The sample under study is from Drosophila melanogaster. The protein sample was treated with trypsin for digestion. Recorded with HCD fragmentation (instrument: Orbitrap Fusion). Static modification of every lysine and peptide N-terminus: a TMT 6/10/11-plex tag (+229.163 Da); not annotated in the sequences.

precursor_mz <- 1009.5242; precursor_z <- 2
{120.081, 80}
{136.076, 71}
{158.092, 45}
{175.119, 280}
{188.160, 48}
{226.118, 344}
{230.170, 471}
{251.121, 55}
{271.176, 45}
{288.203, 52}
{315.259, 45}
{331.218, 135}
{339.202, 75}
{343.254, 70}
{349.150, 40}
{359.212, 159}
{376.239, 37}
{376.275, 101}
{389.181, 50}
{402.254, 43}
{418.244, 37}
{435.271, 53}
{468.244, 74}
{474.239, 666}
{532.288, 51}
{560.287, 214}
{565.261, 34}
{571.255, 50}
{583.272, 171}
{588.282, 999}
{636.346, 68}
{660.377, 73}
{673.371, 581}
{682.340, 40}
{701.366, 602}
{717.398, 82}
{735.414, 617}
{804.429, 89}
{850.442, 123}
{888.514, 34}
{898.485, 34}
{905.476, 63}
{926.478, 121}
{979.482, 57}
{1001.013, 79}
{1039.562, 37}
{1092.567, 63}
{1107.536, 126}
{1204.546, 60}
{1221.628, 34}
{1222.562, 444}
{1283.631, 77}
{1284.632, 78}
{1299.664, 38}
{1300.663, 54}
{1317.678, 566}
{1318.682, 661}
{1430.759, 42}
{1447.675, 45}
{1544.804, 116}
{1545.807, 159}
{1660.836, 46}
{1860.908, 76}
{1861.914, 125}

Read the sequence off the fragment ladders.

The precursor appears at m/z 1009.5242 with charge 2+; its neutral mass is 2017.034 Da.

Series: y; read from: C-terminus; start: water plus a proton (19.018):
y1 175.119: +156.101 = R
y2 288.203: +113.084 = L/I
y3 435.271: +147.068 = F
y5 636.346: +201.075 = maybe N + S; order not shown
y6 735.414: +99.068 = V
y7 850.442: +115.028 = D
y8 979.482: +129.040 = E
y9 1092.567: +113.085 = L/I
y11 1317.678: +225.111 = maybe P + Q; order not shown
y12 1430.759: +113.081 = L/I
y13 1544.804: +114.045 = N
MH+ exceeds the last y ion by 473.24, corresponding to maybe D + E, or M(+15.99) + P, after taking off the terminal +229.16; order not shown

Reading from the N-terminal end, the b series starts at a proton (1.007):
b1 359.212: +358.205 = E with the terminal +229.16
b2 474.239: +115.027 = D
b3 588.282: +114.043 = N
b4 701.366: +113.084 = L/I
b6 926.478: +225.112 = maybe P + Q; order not shown
b7 1039.562: +113.084 = L/I
b9 1283.631: +244.069 = maybe D + E, or M(+15.99) + P; order not shown

Together the steps give EDNL<gap 225.112>LEDV<gap 201.075>FLR, with each open stretch written as its mass. Any L could be I.

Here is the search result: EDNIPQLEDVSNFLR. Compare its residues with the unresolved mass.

PQ accounts for the 225.112 gap (calc. 225.111).
SN accounts for the 201.075 gap (calc. 201.075).
Peptide mass: 2017.032 Da (calculated).

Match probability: 99%
Ion assignments: 175.119 y1, 288.203 y2, 435.271 y3, 636.346 y5, 735.414 y6, 850.442 y7, 979.482 y8, 1092.567 y9, 1317.678 y11, 1430.759 y12, 1544.804 y13, 359.212 b1, 474.239 b2, 588.282 b3, 701.366 b4, 926.478 b6, 1039.562 b7, 1283.631 b9, 158.092 y1-NH3, 271.176 y2-NH3, 418.244 y3-NH3, 532.288 y4-NH3, 717.398 y6-H2O, 1299.664 y11-H2O, 1300.663 y11-NH3, 571.255 b3-NH3, 331.218 a1, 560.287 a3, 673.371 a4, 898.485 a6, 1001.013 parent-NH3^2, 226.118 internal PQ, 339.202 internal IPQ, 349.150 internal SNF, 468.244 internal PQLE, 583.272 internal PQLED, 682.340 internal PQLEDV, 120.081 Imm-F, 230.170 intact tag, 1284.632 b9 isotope, 1318.682 y11 isotope, 1545.807 y13 isotope